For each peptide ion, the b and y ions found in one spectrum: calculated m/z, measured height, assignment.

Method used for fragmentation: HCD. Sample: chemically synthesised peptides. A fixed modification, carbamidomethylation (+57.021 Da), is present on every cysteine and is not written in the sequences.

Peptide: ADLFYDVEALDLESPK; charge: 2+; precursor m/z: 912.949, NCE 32
Peak: 300.1554, Intensity: 100 = b3
Peak: 1215.6104, Intensity: 60 = y11
Peak: 1378.6737, Intensity: 59 = y12
Peak: 1001.5150, Intensity: 55 = y9
Peak: 331.1976, Intensity: 44 = y3
Peak: 872.4724, Intensity: 37 = y8
Peak: 1100.5834, Intensity: 30 = y10
Peak: 244.1656, Intensity: 28 = y2
Peak: 573.3243, Intensity: 27 = y5
Peak: 688.3512, Intensity: 25 = y6
Peak: 801.4352, Intensity: 22 = y7
Peak: 447.2238, Intensity: 16 = b4
Peak: 460.2402, Intensity: 14 = y4
Peak: 1525.7421, Intensity: 11 = y13
Peak: 187.0713, Intensity: 11 = b2
Peak: 725.3141, Intensity: 6 = b6
Peak: 610.2871, Intensity: 6 = b5
Peak: 147.1128, Intensity: 6 = y1
Peak: 953.4251, Intensity: 3 = b8
Peak: 824.3825, Intensity: 2 = b7
Peak: 1024.4622, Intensity: 1 = b9
Peak: 501.2611, Intensity: 1 = y9++

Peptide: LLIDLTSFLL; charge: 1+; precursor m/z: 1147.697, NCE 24
Peak: 903.5186, Intensity: 100 = b8
Peak: 1016.6027, Intensity: 75 = b9
Peak: 669.4182, Intensity: 19 = b6
Peak: 568.3705, Intensity: 15 = b5
Peak: 756.4502, Intensity: 14 = b7
Peak: 455.2864, Intensity: 12 = b4
Peak: 693.4182, Intensity: 7 = y6
Peak: 580.3341, Intensity: 6 = y5
Peak: 921.5292, Intensity: 5 = y8

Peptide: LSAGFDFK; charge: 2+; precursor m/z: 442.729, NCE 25
Peak: 771.3672, Intensity: 100 = y7
Peak: 684.3351, Intensity: 97 = y6
Peak: 201.1234, Intensity: 37 = b2
Peak: 613.2980, Intensity: 30 = y5
Peak: 294.1812, Intensity: 27 = y2
Peak: 409.2082, Intensity: 6 = y3
Peak: 556.2766, Intensity: 5 = y4
Peak: 147.1128, Intensity: 3 = y1
Peak: 342.6712, Intensity: 3 = y6++
Peak: 386.1872, Intensity: 2 = y7++
Peak: 591.2773, Intensity: 2 = b6
Peak: 329.1819, Intensity: 1 = b4
Peak: 272.1605, Intensity: 1 = b3
Peak: 476.2504, Intensity: 1 = b5

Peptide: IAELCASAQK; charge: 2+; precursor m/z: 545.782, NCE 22
Peak: 906.4349, Intensity: 100 = y8
Peak: 185.1284, Intensity: 96 = b2
Peak: 664.3083, Intensity: 85 = y6
Peak: 314.1711, Intensity: 59 = b3
Peak: 777.3923, Intensity: 54 = y7
Peak: 977.4720, Intensity: 52 = y9
Peak: 504.2776, Intensity: 39 = y5
Peak: 489.2397, Intensity: 30 = y9++
Peak: 147.1128, Intensity: 28 = y1
Peak: 453.7211, Intensity: 27 = y8++
Peak: 427.2551, Intensity: 26 = b4
Peak: 433.2405, Intensity: 22 = y4
Peak: 658.3229, Intensity: 17 = b6
Peak: 346.2085, Intensity: 15 = y3
Peak: 745.3549, Intensity: 13 = b7
Peak: 587.2858, Intensity: 12 = b5

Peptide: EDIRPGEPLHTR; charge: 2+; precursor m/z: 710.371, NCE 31
Peak: 588.3358, Intensity: 100 = y10++
Peak: 906.4792, Intensity: 16 = y8
Peak: 623.3624, Intensity: 8 = y5
Peak: 175.1190, Intensity: 4 = y1
Peak: 797.3788, Intensity: 3 = b7
Peak: 514.2620, Intensity: 3 = b4
Peak: 453.7432, Intensity: 3 = y8++
Peak: 645.8493, Intensity: 3 = y11++
Peak: 1007.5156, Intensity: 2 = b9
Peak: 245.0768, Intensity: 2 = b2
Peak: 531.7938, Intensity: 1 = y9++
Peak: 276.1666, Intensity: 1 = y2
Peak: 1245.6222, Intensity: 1 = b11
Peak: 809.4265, Intensity: 1 = y7

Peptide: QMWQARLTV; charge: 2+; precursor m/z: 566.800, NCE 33
Peak: 873.4941, Intensity: 100 = y7
Peak: 687.4148, Intensity: 56 = y6
Peak: 559.3562, Intensity: 45 = y5
Peak: 508.2607, Intensity: 13 = b8++
Peak: 1004.5346, Intensity: 13 = y8
Peak: 488.3191, Intensity: 13 = y4
Peak: 219.1339, Intensity: 9 = y2
Peak: 260.1064, Intensity: 9 = b2
Peak: 446.1856, Intensity: 6 = b3
Peak: 118.0863, Intensity: 5 = y1
Peak: 1015.5142, Intensity: 2 = b8
Peak: 437.2507, Intensity: 2 = y7++
Peak: 801.3824, Intensity: 1 = b6
Peak: 914.4665, Intensity: 1 = b7
Peak: 332.2180, Intensity: 1 = y3
Peak: 457.7369, Intensity: 1 = b7++

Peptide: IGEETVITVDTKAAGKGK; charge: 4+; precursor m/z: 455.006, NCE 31
Peak: 538.3090, Intensity: 100 = y11++
Peak: 594.8510, Intensity: 42 = y12++
Peak: 487.7851, Intensity: 37 = y10++
Peak: 438.2509, Intensity: 36 = y9++
Peak: 380.7374, Intensity: 24 = y8++
Peak: 531.3250, Intensity: 23 = y6
Peak: 875.4945, Intensity: 16 = y9
Peak: 204.1343, Intensity: 13 = y2
Peak: 460.2878, Intensity: 10 = y5
Peak: 530.2457, Intensity: 10 = b5
Peak: 629.3141, Intensity: 9 = b6
Peak: 147.1128, Intensity: 9 = y1
Peak: 300.1554, Intensity: 8 = b3
Peak: 760.4676, Intensity: 8 = y8
Peak: 389.2507, Intensity: 8 = y4
Peak: 429.1980, Intensity: 6 = b4
Peak: 659.4199, Intensity: 6 = y7
Peak: 171.1128, Intensity: 5 = b2
Peak: 974.5629, Intensity: 4 = y10
Peak: 330.2136, Intensity: 3 = y7++
Peak: 644.3852, Intensity: 3 = y13++
Peak: 1075.6106, Intensity: 2 = y11
Peak: 396.9031, Intensity: 2 = y12+++
Peak: 332.2292, Intensity: 2 = y3
Peak: 359.2084, Intensity: 2 = y11+++
Peak: 694.9090, Intensity: 2 = y14++
Peak: 759.4303, Intensity: 1 = y15++
Peak: 325.5258, Intensity: 1 = y10+++